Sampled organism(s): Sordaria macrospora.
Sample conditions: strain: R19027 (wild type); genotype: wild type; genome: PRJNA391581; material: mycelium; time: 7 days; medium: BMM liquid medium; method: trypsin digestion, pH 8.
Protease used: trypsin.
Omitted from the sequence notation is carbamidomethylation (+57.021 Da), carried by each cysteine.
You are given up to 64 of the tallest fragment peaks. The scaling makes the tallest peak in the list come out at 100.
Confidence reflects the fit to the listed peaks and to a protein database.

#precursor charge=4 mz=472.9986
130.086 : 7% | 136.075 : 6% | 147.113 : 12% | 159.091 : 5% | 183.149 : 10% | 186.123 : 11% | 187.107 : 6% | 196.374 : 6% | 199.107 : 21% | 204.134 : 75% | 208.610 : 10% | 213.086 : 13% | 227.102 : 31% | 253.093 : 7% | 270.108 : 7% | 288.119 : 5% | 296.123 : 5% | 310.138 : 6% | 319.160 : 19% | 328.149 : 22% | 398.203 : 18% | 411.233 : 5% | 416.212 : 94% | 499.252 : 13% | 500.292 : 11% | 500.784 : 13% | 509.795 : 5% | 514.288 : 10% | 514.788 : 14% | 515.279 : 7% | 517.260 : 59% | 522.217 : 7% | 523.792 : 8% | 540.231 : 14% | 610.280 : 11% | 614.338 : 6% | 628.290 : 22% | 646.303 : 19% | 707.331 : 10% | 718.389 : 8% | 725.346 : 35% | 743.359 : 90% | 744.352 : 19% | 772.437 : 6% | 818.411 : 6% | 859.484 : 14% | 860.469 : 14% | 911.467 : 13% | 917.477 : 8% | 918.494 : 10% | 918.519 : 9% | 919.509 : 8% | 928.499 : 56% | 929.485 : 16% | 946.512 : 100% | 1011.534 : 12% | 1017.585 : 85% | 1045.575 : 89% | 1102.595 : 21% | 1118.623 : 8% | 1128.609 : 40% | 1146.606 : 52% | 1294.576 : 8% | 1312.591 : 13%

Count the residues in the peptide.
Number of residues: 17.

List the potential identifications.
KYNRPISSVTPETPDGK (99%)

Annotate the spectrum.
y1 = 147.11 | y2 = 204.13 | y3 = 319.16 | y4 = 416.21 | y4^2 = 208.61 | y5 = 517.26 | y6 = 646.30 | y7 = 743.36 | b6 = 772.44 | b7 = 859.48 | b8 = 946.51 | b9 = 1045.58 | b10 = 1146.61 | y1-17 = 130.09 | y2-18 = 186.12 | y2-17 = 187.11 | y4-18 = 398.20 | y5-18 = 499.25 | y6-18 = 628.29 | y7-18 = 725.35 | b8-18 = 928.50 | b8-17 = 929.49 | b9-18^2 = 514.29 | b10-18 = 1128.61 | a9 = 1017.59 | a10 = 1118.62 | internal TP = 199.11 | internal PD = 213.09 | internal PE = 227.10 | internal PDG = 270.11 | internal TPE-18 = 310.14 | internal TPE = 328.15 | internal PETPD = 540.23 | immonium Y = 136.08

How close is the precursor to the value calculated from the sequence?
Against the calculated m/z of 472.9995, the error is -2.0 ppm.

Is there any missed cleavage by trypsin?
1 missed: after K1.

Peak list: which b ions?
b6, b7, b8, b9 and b10.